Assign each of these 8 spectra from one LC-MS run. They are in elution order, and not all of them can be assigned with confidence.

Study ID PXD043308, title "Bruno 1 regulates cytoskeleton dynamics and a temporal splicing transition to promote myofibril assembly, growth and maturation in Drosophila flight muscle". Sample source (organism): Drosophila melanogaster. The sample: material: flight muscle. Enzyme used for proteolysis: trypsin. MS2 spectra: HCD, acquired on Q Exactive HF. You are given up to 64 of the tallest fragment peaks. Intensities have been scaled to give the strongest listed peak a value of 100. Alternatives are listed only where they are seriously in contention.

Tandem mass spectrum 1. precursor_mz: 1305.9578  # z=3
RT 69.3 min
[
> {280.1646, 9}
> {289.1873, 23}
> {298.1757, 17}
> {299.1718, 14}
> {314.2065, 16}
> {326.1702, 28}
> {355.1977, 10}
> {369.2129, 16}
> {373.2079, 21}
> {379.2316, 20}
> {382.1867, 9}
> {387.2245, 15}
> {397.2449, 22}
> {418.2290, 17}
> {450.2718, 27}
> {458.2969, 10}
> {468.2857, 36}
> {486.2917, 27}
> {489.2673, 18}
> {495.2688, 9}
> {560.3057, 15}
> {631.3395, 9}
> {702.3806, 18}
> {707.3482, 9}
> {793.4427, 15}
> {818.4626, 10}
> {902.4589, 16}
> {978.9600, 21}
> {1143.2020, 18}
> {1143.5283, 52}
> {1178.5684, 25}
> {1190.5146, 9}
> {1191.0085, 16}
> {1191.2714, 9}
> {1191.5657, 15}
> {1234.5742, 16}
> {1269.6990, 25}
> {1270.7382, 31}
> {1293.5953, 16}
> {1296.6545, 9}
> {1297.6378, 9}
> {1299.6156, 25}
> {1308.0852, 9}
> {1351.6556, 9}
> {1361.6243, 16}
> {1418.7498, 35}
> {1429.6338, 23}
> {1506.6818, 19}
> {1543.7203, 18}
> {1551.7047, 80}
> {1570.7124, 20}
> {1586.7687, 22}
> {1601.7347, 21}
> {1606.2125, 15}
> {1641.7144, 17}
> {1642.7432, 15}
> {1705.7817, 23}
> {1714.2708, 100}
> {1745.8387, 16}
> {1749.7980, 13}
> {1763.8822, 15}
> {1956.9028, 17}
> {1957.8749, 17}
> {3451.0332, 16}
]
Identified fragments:
| m/z | ion |
|---|---|
| 289.1873 | y3 |
| 418.2290 | y4 |
| 489.2673 | y5 |
| 560.3057 | y6 |
| 631.3395 | y7 |
| 702.3806 | y8 |
| 902.4589 | y10 |
| 1178.5684 | y12 |
| 1293.5953 | y13 |
| 1190.5146 | y22 2+ |
| 1429.6338 | y26 2+ |
| 1551.7047 | y28 2+ |
| 1714.2708 | y31 2+ |
| 1749.7980 | y32 2+ |
| 314.2065 | b3 |
| 486.2917 | b5 |
| 1957.8749 | y19-H2O |
| 1705.7817 | y31-NH3 2+ |
| 397.2449 | b4-H2O |
| 468.2857 | b5-H2O |
| 793.4427 | b8-H2O |
| 458.2969 | a5 |
| 326.1702 | int. PEV |
| 382.1867 | int. PFH |
| 387.2245 | int. LTTA |
| 495.2688 | int. PFHL |
| 707.3482 | int. PEVPFH |
| 1191.0085 | y22 2+ isotope |
Sequence: VLTTAPEVPFHLVEC[Carbamidomethyl]PFPRPC[Carbamidomethyl]GDDFEAEAAAAEAAK via the M+3 peak
ID confidence: 0.90

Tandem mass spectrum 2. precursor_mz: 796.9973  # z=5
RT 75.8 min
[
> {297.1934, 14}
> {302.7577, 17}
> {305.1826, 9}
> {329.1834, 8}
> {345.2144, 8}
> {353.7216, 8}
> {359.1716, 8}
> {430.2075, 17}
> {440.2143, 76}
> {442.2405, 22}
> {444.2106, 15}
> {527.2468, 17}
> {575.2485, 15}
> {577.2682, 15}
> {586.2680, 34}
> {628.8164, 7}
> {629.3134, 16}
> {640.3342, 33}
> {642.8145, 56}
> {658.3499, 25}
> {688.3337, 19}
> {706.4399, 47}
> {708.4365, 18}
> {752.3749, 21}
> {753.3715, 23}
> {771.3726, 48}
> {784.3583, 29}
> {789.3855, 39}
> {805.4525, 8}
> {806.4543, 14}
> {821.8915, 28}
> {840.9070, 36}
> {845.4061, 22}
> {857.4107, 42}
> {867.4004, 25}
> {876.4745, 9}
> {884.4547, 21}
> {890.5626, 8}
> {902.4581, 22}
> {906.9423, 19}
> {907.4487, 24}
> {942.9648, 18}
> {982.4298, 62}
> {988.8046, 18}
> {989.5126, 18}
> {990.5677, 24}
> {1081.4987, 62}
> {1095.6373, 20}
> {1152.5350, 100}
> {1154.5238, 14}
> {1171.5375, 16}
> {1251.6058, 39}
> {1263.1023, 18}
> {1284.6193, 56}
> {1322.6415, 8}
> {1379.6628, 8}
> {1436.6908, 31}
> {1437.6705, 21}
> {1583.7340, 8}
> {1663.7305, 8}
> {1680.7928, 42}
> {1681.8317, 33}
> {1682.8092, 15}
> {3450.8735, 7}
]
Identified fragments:
| m/z | ion |
|---|---|
| 305.1826 | y3 |
| 442.2405 | y4 |
| 752.3749 | y6 |
| 867.4004 | y7 |
| 982.4298 | y8 |
| 1081.4987 | y9 |
| 1152.5350 | y10 |
| 1251.6058 | y11 |
| 1322.6415 | y12 |
| 1379.6628 | y13 |
| 1436.6908 | y14 |
| 1680.7928 | y16 |
| 840.9070 | y16 2+ |
| 1263.1023 | y23 2+ |
| 988.8046 | y28 3+ |
| 658.3499 | b7 |
| 789.3855 | b8 |
| 902.4581 | b9 |
| 527.2468 | b6-H2O |
| 640.3342 | b7-H2O |
| 771.3726 | b8-H2O |
| 884.4547 | b9-H2O |
| 329.1834 | int. ASGL |
| 359.1716 | int. PFGG |
| 430.2075 | int. PFGGA |
| 440.2143 | int. PGGID |
| 753.3715 | y6 isotope |
Sequence: TIDASGLMIIPGGIDPHTHMQLPFGGAVAVDDFYHGTK via the M+2 peak
ID confidence: 0.90

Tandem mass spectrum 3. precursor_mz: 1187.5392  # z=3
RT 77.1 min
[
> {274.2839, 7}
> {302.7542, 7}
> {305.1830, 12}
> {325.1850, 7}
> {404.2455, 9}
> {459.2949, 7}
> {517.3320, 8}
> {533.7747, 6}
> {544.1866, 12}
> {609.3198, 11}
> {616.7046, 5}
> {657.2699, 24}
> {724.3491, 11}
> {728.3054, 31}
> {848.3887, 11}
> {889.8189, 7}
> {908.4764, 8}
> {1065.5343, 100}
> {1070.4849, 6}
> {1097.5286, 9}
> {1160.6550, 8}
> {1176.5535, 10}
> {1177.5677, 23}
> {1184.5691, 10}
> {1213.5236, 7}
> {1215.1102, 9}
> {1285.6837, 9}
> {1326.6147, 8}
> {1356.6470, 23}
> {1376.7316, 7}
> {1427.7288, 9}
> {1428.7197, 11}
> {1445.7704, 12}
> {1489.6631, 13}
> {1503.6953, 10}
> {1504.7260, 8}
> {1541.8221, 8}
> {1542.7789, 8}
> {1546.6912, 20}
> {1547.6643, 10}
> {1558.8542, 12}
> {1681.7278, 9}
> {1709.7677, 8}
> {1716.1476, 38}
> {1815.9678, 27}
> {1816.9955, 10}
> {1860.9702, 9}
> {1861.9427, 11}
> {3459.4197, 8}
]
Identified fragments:
| m/z | ion |
|---|---|
| 609.3198 | y5 |
| 724.3491 | y6 |
| 1065.5343 | y9 |
| 1356.6470 | y11 |
| 1503.6953 | y12 |
| 1097.5286 | b9 |
| 1326.6147 | b11 |
| 1489.6631 | b12 |
| 1546.6912 | b13 |
| 1709.7677 | b14 |
| 1176.5535 | y10-NH3 |
Sequence: FRPTTTTYEDNYGYTMNFYQPMLDYLDAK via the M+2 peak
ID confidence: 0.85

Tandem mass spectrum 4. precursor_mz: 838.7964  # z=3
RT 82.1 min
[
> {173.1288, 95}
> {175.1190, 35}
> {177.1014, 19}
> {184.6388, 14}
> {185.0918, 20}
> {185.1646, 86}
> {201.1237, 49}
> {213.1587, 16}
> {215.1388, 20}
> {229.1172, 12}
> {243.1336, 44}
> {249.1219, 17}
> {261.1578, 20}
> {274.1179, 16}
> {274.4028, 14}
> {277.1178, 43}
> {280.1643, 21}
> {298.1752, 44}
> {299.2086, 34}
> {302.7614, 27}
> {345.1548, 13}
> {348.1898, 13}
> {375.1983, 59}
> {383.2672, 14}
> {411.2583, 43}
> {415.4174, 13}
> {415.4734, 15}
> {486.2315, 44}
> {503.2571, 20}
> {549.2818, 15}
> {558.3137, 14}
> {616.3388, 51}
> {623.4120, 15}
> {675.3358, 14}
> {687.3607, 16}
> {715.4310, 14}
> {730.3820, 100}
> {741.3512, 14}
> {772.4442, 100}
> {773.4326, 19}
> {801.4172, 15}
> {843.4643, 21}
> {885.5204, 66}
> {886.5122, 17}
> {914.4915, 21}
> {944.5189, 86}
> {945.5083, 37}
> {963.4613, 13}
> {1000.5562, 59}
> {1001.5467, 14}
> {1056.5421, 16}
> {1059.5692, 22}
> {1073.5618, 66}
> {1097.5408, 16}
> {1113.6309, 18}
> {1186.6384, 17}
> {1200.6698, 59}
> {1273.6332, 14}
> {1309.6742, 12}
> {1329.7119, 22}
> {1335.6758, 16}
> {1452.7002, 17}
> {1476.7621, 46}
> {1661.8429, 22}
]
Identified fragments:
| m/z | ion |
|---|---|
| 261.1578 | y2 |
| 375.1983 | y3 |
| 503.2571 | y4 |
| 616.3388 | y5 |
| 730.3820 | y6 |
| 843.4643 | y7 |
| 944.5189 | y8 |
| 1073.5618 | y9 |
| 1186.6384 | y10 |
| 213.1587 | b2 |
| 623.4120 | b6 |
| 486.2315 | y4-NH3 |
| 1056.5421 | y9-NH3 |
| 185.1646 | a2 |
| 280.1643 | int. LPS-H2O |
| 298.1752 | int. LPS |
| 411.2583 | int. LPSL |
Sequence: VLPSLLFENLNSLETLNLQNNK via the M+1 peak
ID confidence: 0.95

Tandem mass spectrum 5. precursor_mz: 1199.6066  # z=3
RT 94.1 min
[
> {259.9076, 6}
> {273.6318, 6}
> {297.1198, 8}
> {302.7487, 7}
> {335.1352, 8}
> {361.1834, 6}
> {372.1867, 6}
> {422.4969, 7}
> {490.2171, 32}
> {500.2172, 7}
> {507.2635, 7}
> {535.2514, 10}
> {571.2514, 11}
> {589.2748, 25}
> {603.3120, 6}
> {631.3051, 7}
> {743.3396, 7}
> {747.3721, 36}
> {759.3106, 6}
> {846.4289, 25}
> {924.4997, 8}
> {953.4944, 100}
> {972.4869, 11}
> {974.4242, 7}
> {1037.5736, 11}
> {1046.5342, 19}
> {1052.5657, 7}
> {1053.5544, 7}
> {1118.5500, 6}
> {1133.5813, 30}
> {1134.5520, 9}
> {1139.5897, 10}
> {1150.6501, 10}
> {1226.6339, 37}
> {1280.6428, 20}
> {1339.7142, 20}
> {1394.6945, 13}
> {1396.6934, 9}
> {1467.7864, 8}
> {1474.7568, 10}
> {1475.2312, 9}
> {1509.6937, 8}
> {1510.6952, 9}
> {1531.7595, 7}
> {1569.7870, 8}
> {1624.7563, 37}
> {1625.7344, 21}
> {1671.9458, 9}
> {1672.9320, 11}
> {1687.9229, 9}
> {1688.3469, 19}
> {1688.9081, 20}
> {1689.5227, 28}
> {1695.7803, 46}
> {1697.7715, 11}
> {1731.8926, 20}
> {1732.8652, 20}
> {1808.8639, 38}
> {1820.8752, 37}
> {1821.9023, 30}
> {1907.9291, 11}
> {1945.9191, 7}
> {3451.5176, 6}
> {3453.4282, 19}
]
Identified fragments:
| m/z | ion |
|---|---|
| 953.4944 | y8 |
| 1052.5657 | y9 |
| 1139.5897 | y10 |
| 1226.6339 | y11 |
| 1339.7142 | y12 |
| 1569.7870 | y14 |
| 1732.8652 | y15 |
| 1475.2312 | y26 2+ |
| 1531.7595 | y27 2+ |
| 372.1867 | b4 |
| 535.2514 | b5 |
| 631.3051 | b6-NH3 |
| 335.1352 | int. GNY |
Sequence: SIGNYIYDVDGNILLDVYTQ[Deamidated]ISSVPLGYNHPR
ID confidence: 0.45
Next best: SIGNYIYDVDGN[Deamidated]ILLDVYTQISSVPLGYNHPR, probability 0.20; SIGNYIYDVDGNILLDVYTQISSVPLGYNHPR via the M+1 peak, probability 0.15

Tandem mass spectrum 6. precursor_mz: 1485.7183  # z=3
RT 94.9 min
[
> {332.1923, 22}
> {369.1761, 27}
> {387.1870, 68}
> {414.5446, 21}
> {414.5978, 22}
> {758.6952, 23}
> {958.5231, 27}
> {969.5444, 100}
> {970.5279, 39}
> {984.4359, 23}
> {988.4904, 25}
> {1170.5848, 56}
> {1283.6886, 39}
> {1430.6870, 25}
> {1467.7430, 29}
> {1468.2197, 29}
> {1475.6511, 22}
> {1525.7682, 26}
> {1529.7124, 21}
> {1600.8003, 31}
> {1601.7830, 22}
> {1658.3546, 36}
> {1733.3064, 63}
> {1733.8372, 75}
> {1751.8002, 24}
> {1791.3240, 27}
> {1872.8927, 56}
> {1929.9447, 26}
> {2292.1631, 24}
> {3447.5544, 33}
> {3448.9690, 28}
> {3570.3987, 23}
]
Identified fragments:
| m/z | ion |
|---|---|
| 332.1923 | y3 |
| 958.5231 | y8 |
| 1170.5848 | y10 |
| 1283.6886 | y11 |
| 1600.8003 | y14 |
| 1929.9447 | y17 |
| 387.1870 | b3 |
| 988.4904 | b8 |
| 3447.5544 | y31-NH3 |
| 369.1761 | b3-H2O |
Sequence: EKEPIIYDGDLMDEEGVLDFLTSLEAMDLPDRIEEVNAK via the M+3 peak
ID confidence: 0.60

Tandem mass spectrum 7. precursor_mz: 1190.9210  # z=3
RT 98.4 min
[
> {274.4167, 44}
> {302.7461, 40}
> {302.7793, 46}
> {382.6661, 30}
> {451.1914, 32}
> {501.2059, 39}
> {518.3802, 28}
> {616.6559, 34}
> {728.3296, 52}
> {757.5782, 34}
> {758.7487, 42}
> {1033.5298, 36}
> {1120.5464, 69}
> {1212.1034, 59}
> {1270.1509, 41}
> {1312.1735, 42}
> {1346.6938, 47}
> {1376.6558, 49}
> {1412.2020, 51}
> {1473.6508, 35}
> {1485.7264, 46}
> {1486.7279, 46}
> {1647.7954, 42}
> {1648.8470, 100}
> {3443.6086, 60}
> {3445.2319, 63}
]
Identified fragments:
| m/z | ion |
|---|---|
| 1033.5298 | y8 |
| 1120.5464 | y9 |
| 1346.6938 | y11 |
| 1647.7954 | y13 |
| 1212.1034 | y20 2+ |
| 1312.1735 | y22 2+ |
| 1376.6558 | y23 2+ |
| 1412.2020 | y24 2+ |
| 1485.7264 | y25 2+ |
| 728.3296 | b6-H2O |
Sequence: EVQQNFAESLGYAEEIIWDLLSHEQHDVLR via the M+2 peak
ID confidence: 0.90

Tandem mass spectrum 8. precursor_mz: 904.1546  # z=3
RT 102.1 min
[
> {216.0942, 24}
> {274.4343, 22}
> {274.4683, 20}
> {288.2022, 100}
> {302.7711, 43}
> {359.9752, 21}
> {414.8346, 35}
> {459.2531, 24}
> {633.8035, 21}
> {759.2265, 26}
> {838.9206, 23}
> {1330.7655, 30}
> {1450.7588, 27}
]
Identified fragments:
| m/z | ion |
|---|---|
| 288.2022 | y2 |
| 1330.7655 | y12 |
| 633.8035 | b12 2+ |
| 1450.7588 | b14 |
Sequence: DAMVEVHGVLNTIAVSLMKIANDIR via the M+1 peak
ID confidence: 0.60